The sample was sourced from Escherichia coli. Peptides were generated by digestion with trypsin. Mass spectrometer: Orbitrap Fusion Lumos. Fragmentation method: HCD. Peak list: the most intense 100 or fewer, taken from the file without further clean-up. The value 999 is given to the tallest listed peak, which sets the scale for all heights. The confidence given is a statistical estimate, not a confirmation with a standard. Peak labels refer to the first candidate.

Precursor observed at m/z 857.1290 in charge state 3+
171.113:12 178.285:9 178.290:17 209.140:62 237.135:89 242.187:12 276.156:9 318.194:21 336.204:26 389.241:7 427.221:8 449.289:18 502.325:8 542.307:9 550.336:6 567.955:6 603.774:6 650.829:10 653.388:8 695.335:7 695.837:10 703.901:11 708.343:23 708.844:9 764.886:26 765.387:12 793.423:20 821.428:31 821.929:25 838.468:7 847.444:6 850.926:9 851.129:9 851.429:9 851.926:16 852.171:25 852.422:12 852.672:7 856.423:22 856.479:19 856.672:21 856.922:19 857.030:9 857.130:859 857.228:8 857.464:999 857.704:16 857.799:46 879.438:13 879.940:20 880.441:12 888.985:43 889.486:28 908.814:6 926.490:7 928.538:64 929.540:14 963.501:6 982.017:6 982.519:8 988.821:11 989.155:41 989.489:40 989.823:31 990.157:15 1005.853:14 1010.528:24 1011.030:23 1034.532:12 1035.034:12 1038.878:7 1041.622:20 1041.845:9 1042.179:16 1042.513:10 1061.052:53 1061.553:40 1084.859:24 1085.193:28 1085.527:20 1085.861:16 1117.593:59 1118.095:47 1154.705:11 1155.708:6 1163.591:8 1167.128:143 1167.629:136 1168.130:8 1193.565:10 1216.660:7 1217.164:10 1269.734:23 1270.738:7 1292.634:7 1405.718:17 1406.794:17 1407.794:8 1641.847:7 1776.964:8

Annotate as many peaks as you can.
* 209.140 = a_2
* 237.135 = b_2
* 276.156 = y_2
* 318.194 = b_3-H2O
* 336.204 = b_3
* 389.241 = y_3
* 427.221 = int. PLTD
* 449.289 = b_4
* 502.325 = y_4
* 550.336 = b_5
* 650.829 = b_12++
* 653.388 = int. PLTDLL
* 703.901 = y_12++
* 708.343 = b_13++
* 708.844 = b_13++ isotope
* 764.886 = b_14++
* 765.387 = b_14++ isotope
* 793.423 = b_8
* 821.428 = b_15++
* 821.929 = b_15++ isotope
* 851.129 = precursor-H2O+++
* 857.130 = precursor+++
* 857.464 = precursor+++ isotope
* 857.799 = precursor+++ 2nd isotope
* 888.985 = y_15++
* 889.486 = y_15++ isotope
* 926.490 = b_17++
* 928.538 = y_8
* 929.540 = y_8 isotope
* 982.017 = y_17++
* 982.519 = y_17++ isotope
* 1010.528 = y_18++
* 1011.030 = y_18++ isotope
* 1034.532 = b_19++
* 1035.034 = b_19++ isotope
* 1041.622 = y_9
* 1061.052 = y_19++
* 1061.553 = y_19++ isotope
* 1117.593 = y_20++
* 1118.095 = y_20++ isotope
* 1154.705 = y_10
* 1155.708 = y_10 isotope
* 1163.591 = b_11
* 1167.128 = y_21++
* 1167.629 = y_21++ isotope
* 1168.130 = y_21++ 2nd isotope
* 1216.660 = y_22++
* 1217.164 = y_22++ isotope
* 1269.734 = y_11
* 1270.738 = y_11 isotope
* 1406.794 = y_12
* 1407.794 = y_12 isotope
* 1641.847 = b_15
* 1776.964 = y_15

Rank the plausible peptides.
  HVVITGGEPC[Carbamidomethyl]IHDLLPLTDLLEK (prob. 99%)

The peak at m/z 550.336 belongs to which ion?
m/z: 550.336 | Ion: b_5 | Description: the first 5 residues (HVVIT), charge 1+